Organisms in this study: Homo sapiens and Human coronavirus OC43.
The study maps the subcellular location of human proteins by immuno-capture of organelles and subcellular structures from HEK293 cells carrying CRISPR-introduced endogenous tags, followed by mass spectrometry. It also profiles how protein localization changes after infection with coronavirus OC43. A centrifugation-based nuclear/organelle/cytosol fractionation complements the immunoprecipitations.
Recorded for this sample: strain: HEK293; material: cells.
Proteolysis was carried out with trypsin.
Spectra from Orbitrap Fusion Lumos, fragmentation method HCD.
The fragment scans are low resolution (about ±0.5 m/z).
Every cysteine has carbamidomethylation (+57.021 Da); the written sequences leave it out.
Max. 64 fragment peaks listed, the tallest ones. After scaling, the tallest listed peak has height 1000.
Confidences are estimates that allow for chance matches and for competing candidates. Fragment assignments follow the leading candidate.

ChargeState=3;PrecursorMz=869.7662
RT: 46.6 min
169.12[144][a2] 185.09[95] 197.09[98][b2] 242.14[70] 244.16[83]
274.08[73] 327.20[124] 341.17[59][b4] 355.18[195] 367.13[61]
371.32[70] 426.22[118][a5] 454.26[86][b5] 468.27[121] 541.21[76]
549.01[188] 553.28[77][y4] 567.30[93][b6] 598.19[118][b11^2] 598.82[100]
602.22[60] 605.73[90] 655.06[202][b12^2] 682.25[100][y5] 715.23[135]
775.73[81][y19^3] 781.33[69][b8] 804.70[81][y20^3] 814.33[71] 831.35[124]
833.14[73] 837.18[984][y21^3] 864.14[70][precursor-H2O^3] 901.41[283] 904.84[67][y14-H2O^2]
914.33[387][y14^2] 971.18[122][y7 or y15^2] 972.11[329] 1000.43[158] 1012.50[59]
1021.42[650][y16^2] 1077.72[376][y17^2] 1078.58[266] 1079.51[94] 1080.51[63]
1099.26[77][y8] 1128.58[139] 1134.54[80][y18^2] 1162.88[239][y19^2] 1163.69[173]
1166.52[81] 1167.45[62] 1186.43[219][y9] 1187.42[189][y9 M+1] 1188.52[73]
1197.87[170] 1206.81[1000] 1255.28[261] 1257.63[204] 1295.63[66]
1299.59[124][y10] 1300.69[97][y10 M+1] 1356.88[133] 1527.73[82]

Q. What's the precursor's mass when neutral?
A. 2606.277 Da, from (m/z − 1.00728) × 3.

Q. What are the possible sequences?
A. VPSGLIVDYHNLLSQCEESYRK
Match confidence: 99%
Runners-up: none in contention

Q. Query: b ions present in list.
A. b2, b4, b5, b6, b8, b11 and b12.

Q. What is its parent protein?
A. SHC SH2 domain-binding protein 1 (SHCBP1, Q8NEM2, Homo sapiens), residues 239 to 260.

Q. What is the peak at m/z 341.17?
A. For m/z 341.17, the assignment is b4: the first 4 residues (VPSG), charge 1+.

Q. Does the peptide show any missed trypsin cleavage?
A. Yes, 1: after R21.